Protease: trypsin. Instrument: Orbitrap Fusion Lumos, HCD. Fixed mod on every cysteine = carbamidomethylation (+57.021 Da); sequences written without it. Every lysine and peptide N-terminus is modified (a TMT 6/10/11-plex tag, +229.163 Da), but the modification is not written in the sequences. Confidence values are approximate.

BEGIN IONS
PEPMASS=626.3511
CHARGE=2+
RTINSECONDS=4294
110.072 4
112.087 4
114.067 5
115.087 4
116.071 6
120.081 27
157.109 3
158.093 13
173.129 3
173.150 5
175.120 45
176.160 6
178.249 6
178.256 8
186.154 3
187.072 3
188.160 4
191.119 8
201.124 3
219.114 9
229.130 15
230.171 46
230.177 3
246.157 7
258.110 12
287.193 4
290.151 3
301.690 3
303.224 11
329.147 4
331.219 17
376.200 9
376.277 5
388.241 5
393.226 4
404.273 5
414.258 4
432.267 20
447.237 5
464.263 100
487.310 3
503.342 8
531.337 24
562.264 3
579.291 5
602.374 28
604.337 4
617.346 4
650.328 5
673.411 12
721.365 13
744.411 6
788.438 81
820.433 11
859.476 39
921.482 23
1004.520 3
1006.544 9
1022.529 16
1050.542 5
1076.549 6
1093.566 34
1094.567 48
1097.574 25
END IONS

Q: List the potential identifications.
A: TTVAADAFAR
Match confidence: very strong, 99%

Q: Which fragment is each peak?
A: immonium R-17 = 112.087 | immonium F = 120.081 | y1-18 = 157.109 | y1-17 = 158.093 | internal TV-28 = 173.129 | y1 = 175.120 | internal AD = 187.072 | internal AF-28 = 191.119 | internal TV = 201.124 | internal AF = 219.114 | y2-17 = 229.130 | tag ion = 230.171 | y2 = 246.157 | internal AAD = 258.110 | y5^2 = 290.151 | a1 = 303.224 | internal AADA = 329.147 | b1 = 331.219 | y3-17 = 376.200 | y3 = 393.226 | a2 = 404.273 | b2-18 = 414.258 | b2 = 432.267 | y4-17 = 447.237 | y4 = 464.263 | a3 = 503.342 | b3 = 531.337 | y5-17 = 562.264 | y5 = 579.291 | b4 = 602.374 | parent-18^2 = 617.346 | y6 = 650.328 | b5 = 673.411 | y7 = 721.365 | b6 = 788.438 | y8 = 820.433 | b7 = 859.476 | y9 = 921.482 | b8 = 1006.544

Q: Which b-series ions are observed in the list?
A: b1, b2, b3, b4, b5, b6, b7 and b8.

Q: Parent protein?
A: Methionine--tRNA ligase (metG, B8FY31), residues 23 to 32.

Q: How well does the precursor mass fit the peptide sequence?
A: The deviation from the calculated m/z of 626.3484 is +4.4 ppm.